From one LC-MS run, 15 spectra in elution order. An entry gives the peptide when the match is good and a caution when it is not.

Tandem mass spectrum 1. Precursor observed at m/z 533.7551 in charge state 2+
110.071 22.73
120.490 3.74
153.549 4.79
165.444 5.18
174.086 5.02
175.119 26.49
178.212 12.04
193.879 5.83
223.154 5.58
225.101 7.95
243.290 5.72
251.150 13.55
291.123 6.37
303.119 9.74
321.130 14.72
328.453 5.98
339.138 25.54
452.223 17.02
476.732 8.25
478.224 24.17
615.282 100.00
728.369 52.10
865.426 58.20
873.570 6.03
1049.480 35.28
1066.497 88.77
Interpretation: NSHLHSTDR (almost certain, 99%)
Explained intensity: 81% | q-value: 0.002
Labelled peaks: y1 = 175.119, y4 = 478.224, y5 = 615.282, y6 = 728.369, y7 = 865.426, y8++ = 476.732, b3 = 339.138, b4 = 452.223, b3-H2O = 321.130, a2 = 174.086, prec = 1066.497, int HL-CO = 223.154, int HL = 251.150, Imm-H = 110.071

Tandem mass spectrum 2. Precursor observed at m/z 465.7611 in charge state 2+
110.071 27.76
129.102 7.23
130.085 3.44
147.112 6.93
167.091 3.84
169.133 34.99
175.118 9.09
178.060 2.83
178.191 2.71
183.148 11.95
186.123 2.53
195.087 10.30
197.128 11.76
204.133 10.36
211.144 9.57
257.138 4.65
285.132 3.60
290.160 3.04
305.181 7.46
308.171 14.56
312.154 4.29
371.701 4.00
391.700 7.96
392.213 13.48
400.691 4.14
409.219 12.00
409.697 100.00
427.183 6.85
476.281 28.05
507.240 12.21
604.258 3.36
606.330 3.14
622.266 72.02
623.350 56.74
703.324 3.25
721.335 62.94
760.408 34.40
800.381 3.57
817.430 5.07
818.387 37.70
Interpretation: LGHFTTVR (almost certain, 99%)
Explained intensity: 29% | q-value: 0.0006
Labelled peaks: y1 = 175.118, y4 = 476.281, y5 = 623.350, y6 = 760.408, y7 = 817.430, y7++ = 409.219, b3 = 308.171, y6-H2O++ = 371.701, b3-H2O = 290.160, Imm-H = 110.071
Probable second peptide in the scan: LPVDDSTGK/2 at m/z 466.24, with y1 = 147.112, y2 = 204.133, b2 = 211.144, y3 = 305.181, y4 = 392.213, y5 = 507.240, y6 = 622.266, y7 = 721.335, y8 = 818.387

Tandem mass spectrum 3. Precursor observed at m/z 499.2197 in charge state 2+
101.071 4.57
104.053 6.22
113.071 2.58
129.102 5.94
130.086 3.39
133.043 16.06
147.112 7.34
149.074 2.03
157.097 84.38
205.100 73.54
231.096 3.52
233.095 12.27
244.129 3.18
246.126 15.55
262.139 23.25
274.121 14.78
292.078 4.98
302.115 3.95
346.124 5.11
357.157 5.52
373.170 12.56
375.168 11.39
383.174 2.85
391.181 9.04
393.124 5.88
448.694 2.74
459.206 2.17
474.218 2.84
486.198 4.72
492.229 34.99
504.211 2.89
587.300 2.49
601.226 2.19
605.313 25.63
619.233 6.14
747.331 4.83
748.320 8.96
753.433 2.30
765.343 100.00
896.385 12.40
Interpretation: TMC[Carbamidomethyl]LTEDK (almost certain, 99%)
Explained intensity: 80% | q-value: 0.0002
Labelled peaks: y1 = 147.112, y2 = 262.139, y3 = 391.181, y4 = 492.229, y5 = 605.313, y6 = 765.343, y6++ = 383.174, y7 = 896.385, y7++ = 448.694, b2 = 233.095, b3 = 393.124, y1-H2O = 129.102, y1-NH3 = 130.086, y2-H2O = 244.129, y3-H2O = 373.170, y4-H2O = 474.218, y5-H2O = 587.300, y6-H2O = 747.331, y6-NH3 = 748.320, a2 = 205.100, int TE = 231.096, int C[Carbamidomethyl]L-CO = 246.126, int C[Carbamidomethyl]L = 274.121, int MC[Carbamidomethyl] = 292.078, int TED = 346.124, int C[Carbamidomethyl]LT-H2O = 357.157, int C[Carbamidomethyl]LT = 375.168, int LTED = 459.206, int C[Carbamidomethyl]LTE = 504.211, Imm-M = 104.053, Imm-C(cam) = 133.043

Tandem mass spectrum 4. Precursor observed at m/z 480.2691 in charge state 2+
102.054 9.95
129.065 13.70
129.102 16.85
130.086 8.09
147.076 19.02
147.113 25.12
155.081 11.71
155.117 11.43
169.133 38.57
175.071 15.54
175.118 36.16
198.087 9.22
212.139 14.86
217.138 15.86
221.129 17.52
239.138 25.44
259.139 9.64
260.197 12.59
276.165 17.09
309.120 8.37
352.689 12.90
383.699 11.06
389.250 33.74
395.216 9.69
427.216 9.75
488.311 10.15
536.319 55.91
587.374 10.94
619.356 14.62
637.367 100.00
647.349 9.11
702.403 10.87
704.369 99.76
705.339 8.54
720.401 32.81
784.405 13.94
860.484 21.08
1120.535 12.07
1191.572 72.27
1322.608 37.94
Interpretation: unassigned

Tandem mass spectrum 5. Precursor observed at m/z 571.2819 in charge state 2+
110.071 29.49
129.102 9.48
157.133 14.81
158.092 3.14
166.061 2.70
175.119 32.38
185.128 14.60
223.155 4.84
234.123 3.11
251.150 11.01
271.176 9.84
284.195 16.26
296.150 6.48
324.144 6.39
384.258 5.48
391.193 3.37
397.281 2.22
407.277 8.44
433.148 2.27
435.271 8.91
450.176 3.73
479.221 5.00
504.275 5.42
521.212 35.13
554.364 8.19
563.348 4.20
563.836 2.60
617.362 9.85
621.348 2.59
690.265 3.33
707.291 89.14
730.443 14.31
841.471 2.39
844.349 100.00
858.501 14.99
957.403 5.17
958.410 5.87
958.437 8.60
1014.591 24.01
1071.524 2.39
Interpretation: ALLHWAC[Carbamidomethyl]DR (almost certain, 99%)
Explained intensity: 70% | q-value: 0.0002
Labelled peaks: y1 = 175.119, y3 = 450.176, y4 = 521.212, y5 = 707.291, y6 = 844.349, y7++ = 479.221, b2 = 185.128, b4 = 435.271, b5 = 621.348, y1-NH3 = 158.092, y3-NH3 = 433.148, y5-NH3 = 690.265, a2 = 157.133, a4 = 407.277, int LH-CO = 223.155, int LH = 251.150, int HW-CO = 296.150, int HW = 324.144, Imm-H = 110.071

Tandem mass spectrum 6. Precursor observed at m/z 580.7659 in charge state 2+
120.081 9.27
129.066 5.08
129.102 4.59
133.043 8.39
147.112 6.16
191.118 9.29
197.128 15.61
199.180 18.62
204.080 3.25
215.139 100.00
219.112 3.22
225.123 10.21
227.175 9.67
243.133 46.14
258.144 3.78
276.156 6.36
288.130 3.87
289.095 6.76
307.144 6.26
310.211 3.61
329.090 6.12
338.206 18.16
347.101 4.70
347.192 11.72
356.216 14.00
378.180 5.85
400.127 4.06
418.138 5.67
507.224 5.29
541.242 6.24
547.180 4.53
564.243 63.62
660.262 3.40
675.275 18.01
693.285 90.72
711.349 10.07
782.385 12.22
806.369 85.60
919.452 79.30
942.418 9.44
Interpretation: AFC[Carbamidomethyl]AGLYAC[Carbamidomethyl]K (highly likely, 90%)
Explained intensity: 12% | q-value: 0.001
Labelled peaks: y1 = 147.112, y2 = 307.144, y3 = 378.180, y4 = 541.242, y6 = 711.349, y7 = 782.385, y8 = 942.418, b2 = 219.112, y1-H2O = 129.102, a2 = 191.118, Imm-F = 120.081, Imm-C(cam) = 133.043

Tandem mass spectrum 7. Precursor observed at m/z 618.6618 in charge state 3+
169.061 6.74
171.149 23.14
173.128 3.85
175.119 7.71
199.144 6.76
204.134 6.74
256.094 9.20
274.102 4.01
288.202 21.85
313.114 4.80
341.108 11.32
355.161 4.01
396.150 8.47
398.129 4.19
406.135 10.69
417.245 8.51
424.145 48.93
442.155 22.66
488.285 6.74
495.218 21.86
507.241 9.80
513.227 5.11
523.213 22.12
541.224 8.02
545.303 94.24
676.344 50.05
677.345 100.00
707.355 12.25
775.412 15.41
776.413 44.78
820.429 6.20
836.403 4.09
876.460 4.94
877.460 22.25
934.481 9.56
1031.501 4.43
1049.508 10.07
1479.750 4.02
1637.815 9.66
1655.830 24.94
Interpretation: unidentified

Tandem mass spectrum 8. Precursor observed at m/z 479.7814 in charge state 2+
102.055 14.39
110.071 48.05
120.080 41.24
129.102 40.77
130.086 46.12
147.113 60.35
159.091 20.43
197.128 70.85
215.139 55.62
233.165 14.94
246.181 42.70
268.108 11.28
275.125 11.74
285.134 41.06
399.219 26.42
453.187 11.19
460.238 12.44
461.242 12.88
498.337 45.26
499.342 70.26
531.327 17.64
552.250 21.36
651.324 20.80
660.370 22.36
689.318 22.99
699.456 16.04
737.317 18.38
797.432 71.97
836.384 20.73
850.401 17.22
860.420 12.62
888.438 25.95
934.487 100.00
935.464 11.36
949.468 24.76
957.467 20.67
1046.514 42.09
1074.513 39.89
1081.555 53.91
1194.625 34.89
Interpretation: unknown

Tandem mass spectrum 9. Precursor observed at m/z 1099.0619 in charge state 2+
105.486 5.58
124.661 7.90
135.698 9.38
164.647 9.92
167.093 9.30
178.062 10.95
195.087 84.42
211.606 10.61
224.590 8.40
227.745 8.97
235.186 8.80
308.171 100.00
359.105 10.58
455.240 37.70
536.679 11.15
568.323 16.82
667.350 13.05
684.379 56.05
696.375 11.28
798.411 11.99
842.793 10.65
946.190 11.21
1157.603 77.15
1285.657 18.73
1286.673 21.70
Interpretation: GHLFLQTDQPVYNPGQQVR (almost certain, 99%)
Explained intensity: 75% | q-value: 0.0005
Labelled peaks: y6 = 684.379, y7 = 798.411, y10 = 1157.603, y11 = 1285.657, b2 = 195.087, b3 = 308.171, b4 = 455.240, b5 = 568.323, b6 = 696.375, y6-NH3 = 667.350, a2 = 167.093

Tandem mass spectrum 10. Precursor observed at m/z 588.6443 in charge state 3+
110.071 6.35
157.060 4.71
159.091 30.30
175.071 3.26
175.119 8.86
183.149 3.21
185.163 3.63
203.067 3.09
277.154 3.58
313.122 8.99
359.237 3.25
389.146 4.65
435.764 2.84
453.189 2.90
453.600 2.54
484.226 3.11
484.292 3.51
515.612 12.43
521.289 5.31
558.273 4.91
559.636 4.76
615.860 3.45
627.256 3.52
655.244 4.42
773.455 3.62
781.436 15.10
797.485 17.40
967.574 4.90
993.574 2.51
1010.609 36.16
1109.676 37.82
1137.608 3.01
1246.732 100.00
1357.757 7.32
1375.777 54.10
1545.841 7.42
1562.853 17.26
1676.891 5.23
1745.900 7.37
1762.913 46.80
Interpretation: SDWEHVGRPIVEALR (almost certain, 99%)
Explained intensity: 71% | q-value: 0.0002
Labelled peaks: y1 = 175.119, y3 = 359.237, y7 = 797.485, y9 = 1010.609, y10 = 1109.676, y11 = 1246.732, y12 = 1375.777, y13++ = 781.436, y13+++ = 521.289, y14 = 1676.891, y14+++ = 559.636, b2 = 203.067, b3 = 389.146, b5 = 655.244, b8++ = 484.226, y9-NH3 = 993.574, y12-H2O = 1357.757, a2 = 175.071, int WEH = 453.189, Imm-H = 110.071, Imm-W = 159.091

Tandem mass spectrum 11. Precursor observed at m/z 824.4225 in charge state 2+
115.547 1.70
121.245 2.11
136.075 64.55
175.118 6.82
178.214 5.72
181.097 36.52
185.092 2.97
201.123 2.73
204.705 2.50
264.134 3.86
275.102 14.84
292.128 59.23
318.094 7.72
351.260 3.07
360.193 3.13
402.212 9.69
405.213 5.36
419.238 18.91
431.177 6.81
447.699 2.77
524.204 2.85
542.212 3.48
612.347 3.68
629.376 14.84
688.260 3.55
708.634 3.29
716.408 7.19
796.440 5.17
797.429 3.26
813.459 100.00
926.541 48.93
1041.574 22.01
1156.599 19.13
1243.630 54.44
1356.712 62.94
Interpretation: YQLSDDLPSPLPFR (almost certain, 99%)
Explained intensity: 88% | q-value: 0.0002
Labelled peaks: y1 = 175.118, y3 = 419.238, y5 = 629.376, y6 = 716.408, y7 = 813.459, y8 = 926.541, y9 = 1041.574, y10 = 1156.599, y11 = 1243.630, y12 = 1356.712, b2 = 292.128, b3 = 405.213, y3-NH3 = 402.212, y5-NH3 = 612.347, y7-NH3 = 796.440, b2-NH3 = 275.102, a2 = 264.134, int PS = 185.092, int LS = 201.123, int SDD = 318.094, int LSDD = 431.177, Imm-Y = 136.075

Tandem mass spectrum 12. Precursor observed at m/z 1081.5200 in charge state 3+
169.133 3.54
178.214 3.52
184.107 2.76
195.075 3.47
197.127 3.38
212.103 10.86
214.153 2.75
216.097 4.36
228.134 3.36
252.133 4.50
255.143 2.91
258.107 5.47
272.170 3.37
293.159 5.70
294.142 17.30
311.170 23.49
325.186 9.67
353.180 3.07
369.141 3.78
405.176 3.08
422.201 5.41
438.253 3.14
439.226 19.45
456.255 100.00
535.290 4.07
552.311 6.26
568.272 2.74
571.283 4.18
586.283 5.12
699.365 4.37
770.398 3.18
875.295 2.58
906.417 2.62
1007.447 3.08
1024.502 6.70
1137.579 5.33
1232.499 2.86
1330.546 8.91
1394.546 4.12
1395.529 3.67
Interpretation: NPVQISQEQLLALETALYC[Carbamidomethyl]THM[Oxidation]DDPSPR (highly likely, 90%)
Explained intensity: 84% | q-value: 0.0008
Labelled peaks: y2 = 272.170, y4 = 456.255, y5 = 571.283, y11 = 1394.546, b2 = 212.103, b3 = 311.170, b4 = 439.226, b5 = 552.311, b9 = 1024.502, b10 = 1137.579, y2-NH3 = 255.143, y9-CH4SO = 1007.447, y11-CH4SO = 1330.546, b2-NH3 = 195.075, b3-H2O = 293.159, b3-NH3 = 294.142, b4-NH3 = 422.201, b5-NH3 = 535.290, a2 = 184.107, int PV-CO = 169.133, int PV = 197.127, int SQ = 216.097, int VQ = 228.134, int QE = 258.107, int PVQ = 325.186

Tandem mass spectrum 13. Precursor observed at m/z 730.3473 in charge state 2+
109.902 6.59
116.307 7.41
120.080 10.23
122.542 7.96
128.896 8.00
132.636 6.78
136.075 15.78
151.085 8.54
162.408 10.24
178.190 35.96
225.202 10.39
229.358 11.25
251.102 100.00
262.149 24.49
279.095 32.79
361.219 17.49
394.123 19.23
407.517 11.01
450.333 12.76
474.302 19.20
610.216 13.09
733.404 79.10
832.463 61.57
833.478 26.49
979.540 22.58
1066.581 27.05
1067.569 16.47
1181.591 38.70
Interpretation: DYDSFVC[Carbamidomethyl]VLVSR (almost certain, 99%)
Explained intensity: 73% | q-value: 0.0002
Labelled peaks: y2 = 262.149, y3 = 361.219, y4 = 474.302, y6 = 733.404, y7 = 832.463, y8 = 979.540, y9 = 1066.581, y10 = 1181.591, b2 = 279.095, b3 = 394.123, b5-H2O = 610.216, a2 = 251.102, Imm-F = 120.080, Imm-Y = 136.075

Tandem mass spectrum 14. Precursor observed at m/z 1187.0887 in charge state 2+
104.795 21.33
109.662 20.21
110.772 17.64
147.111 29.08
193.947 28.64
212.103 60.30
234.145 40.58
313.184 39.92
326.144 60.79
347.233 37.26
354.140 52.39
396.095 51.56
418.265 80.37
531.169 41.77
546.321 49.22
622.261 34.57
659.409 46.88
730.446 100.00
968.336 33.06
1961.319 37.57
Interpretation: [Gln->pyro-Glu]-QQNPNGGFSSTQDTVVALQALSK (highly likely, 90%)
Explained intensity: 67% | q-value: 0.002
Labelled peaks: y1 = 147.111, y2 = 234.145, y3 = 347.233, y4 = 418.265, y5 = 546.321, y6 = 659.409, y7 = 730.446, b3 = 354.140, b6 = 622.261, a2 = 212.103, a3 = 326.144

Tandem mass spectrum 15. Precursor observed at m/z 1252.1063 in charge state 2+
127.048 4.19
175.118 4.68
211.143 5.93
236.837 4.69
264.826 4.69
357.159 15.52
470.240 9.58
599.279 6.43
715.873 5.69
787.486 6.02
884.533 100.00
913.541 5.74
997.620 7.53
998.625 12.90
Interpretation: IPVC[Carbamidomethyl]IEDEC[Carbamidomethyl]NM[Oxidation]ELPPAALLFR (about even, 50%); alternatively IPVC[Carbamidomethyl]IEDEC[Carbamidomethyl]NM[Oxidation]ELPPAAILFR (less likely, 35%)
Labelled peaks (best match): y1 = 175.118, y7 = 787.486, y8 = 884.533, y9 = 997.620, b2 = 211.143, b4 = 470.240, int PVC[Carbamidomethyl] = 357.159, int PVC[Carbamidomethyl]IE = 599.279

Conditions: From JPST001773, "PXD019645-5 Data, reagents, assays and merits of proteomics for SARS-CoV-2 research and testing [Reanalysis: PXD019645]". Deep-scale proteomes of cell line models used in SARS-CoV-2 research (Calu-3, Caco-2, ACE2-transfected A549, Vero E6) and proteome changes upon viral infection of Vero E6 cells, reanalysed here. The protease here was trypsin. For these measurements the instrument was Orbitrap Fusion Lumos.